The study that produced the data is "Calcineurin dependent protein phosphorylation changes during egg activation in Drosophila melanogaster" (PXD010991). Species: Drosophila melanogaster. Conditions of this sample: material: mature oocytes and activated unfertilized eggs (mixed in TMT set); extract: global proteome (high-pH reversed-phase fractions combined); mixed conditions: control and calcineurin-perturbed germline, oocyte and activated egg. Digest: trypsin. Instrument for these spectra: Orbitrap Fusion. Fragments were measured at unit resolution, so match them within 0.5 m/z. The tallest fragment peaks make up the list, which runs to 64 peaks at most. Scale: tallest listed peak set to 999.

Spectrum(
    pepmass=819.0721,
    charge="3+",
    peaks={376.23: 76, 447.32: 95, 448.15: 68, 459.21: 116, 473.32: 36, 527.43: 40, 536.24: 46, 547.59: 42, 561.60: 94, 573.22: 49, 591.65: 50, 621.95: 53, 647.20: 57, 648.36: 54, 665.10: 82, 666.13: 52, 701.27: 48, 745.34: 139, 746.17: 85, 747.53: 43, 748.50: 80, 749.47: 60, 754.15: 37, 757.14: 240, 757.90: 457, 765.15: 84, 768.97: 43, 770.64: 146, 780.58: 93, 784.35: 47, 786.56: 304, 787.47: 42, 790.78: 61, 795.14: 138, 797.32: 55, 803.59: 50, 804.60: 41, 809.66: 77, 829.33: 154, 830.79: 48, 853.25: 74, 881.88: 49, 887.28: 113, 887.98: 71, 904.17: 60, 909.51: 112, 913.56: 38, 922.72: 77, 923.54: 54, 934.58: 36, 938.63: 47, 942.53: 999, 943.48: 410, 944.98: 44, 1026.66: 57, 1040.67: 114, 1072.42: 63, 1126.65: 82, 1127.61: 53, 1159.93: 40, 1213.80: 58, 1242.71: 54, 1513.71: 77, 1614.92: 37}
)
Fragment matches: {"376.23": "y1 +K(+229.16)", "447.32": "y2 +A", "745.34": "y5 +PSN", "1242.71": "y9", "621.95": "y9++", "665.10": "y10++ +S", "1513.71": "y12 +PS", "757.14": "y12++", "701.27": "b4", "942.53": "b6 +QL", "1126.65": "b8 +PS", "1040.67": "b17++", "748.50": "y12-H2O++", "765.15": "y13-H3PO4++", "829.33": "b5 or y14-H3PO4++", "786.56": "precursor-H3PO4+++", "746.17": "y5 M+1", "943.48": "b6 M+1", "1127.61": "b8 M+1"}
Ranking:
1) (+229.16)-SQQQQLPSSTDNS(+79.97)PSNAK(+229.16) - probable
Theoretical neutral mass: 2454.1794 Da
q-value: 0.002
Protein match: Rho guanine nucleotide exchange factor 2, isoform D (RhoGEF2, A1ZAN6)
Protein's organism: Drosophila melanogaster
Residues the ladder does not order: S1-Q4, Q5-L6, P7-S8, T10-S13, P14-N16